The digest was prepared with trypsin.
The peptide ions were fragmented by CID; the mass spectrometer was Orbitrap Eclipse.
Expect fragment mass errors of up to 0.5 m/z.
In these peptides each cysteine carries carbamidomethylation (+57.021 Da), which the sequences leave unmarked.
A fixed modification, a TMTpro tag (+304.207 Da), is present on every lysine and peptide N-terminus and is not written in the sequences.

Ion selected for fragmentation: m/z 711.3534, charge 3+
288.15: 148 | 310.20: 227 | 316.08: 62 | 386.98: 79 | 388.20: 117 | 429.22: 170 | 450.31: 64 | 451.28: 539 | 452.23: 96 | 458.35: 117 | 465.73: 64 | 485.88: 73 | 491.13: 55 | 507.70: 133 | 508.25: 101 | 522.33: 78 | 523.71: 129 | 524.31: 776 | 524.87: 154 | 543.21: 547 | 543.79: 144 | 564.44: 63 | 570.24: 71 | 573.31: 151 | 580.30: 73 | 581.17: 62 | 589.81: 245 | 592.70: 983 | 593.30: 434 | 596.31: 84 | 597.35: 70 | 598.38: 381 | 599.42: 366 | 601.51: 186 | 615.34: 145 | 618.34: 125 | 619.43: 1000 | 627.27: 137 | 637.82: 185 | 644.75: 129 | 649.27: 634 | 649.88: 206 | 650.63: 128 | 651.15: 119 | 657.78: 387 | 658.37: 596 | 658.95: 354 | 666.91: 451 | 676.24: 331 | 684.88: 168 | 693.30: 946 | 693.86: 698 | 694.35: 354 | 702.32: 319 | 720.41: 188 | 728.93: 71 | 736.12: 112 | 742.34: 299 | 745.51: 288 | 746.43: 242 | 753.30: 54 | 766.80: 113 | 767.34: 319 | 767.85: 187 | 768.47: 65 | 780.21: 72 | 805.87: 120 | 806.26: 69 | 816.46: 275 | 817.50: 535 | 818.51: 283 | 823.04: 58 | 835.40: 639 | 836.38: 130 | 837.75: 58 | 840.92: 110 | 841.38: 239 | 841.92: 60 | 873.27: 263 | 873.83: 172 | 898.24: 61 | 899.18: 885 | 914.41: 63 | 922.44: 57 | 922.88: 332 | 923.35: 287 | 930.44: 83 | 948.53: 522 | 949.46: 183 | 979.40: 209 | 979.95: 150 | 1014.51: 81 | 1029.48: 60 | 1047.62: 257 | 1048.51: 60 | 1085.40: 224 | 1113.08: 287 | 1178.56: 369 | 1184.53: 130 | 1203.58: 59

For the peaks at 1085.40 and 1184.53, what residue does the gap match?
A residue mass of 99.07, that of valine (V), matches the observed gap of 99.13.

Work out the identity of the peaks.
y2 at 288.15, y4 at 458.35, y5 at 573.31, y6 at 720.41, y7 at 835.40, y8 at 948.53, y9 at 1047.62, y9++ at 524.31, b6 at 1014.51, b7 at 1085.40, b8 at 1184.53, b8++ at 592.70, b9++ at 649.27, b13++ at 873.27, b14++ at 922.88, b15++ at 979.40, y8-H2O++ at 465.73, y7 isotope at 836.38, y8 isotope at 949.46, y9 isotope at 1048.51

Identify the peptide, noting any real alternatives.
* DNSDYDAVLDFDAVLR: 99%